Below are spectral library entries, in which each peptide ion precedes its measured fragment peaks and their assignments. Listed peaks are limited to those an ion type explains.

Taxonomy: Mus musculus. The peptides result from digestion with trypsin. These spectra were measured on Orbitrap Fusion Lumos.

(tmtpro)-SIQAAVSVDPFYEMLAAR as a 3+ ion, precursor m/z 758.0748
	(101.071,22) "immonium Q"
	(102.056,5) "immonium E"
	(120.081,41) "immonium F"
	(136.076,11) "immonium Y"
	(159.114,13) "int VS-CO"
	(169.098,10) "int VS-H2O"
	(175.120,23) "y1"
	(187.109,15) "int VS"
	(213.090,8) "int DP"
	(217.135,21) "int PF-CO"
	(245.131,16) "int PF"
	(246.159,5) "y2"
	(293.115,5) "int YE"
	(300.169,5) "y3-NH3"
	(305.217,9) "cleaved tag"
	(392.250,30) "b1"
	(408.194,8) "int PFY"
	(430.280,7) "y4"
	(477.338,5) "a2"
	(505.331,59) "b2"
	(537.239,11) "int PFYE"
	(561.320,19) "y5"
	(633.392,80) "b3"
	(690.363,14) "y6"
	(704.428,81) "b4"
	(747.468,8) "a5"
	(775.469,71) "b5"
	(853.427,31) "y7"
	(874.532,10) "b6"
	(943.563,16) "b7-H2O"
	(961.554,7) "b7"
	(1000.503,16) "y8"
	(1097.548,100) "y9"
	(1212.586,15) "y10"
	(1213.582,17) "y10 13C"
	(1398.663,6) "y12"
	(1399.678,9) "y12 13C"
Reliability: 0.99

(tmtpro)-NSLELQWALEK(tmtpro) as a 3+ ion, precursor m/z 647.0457
	(102.055,14) "immonium E"
	(159.092,87) "immonium W"
	(305.216,26) "cleaved tag"
	(451.322,45) "y1"
	(506.295,26) "b2"
	(580.365,35) "y2"
	(619.377,38) "b3"
	(693.446,31) "y3"
	(748.418,100) "b4"
	(764.482,27) "y4"
	(861.504,27) "b5"
	(989.563,40) "b6"
Reliability: 0.99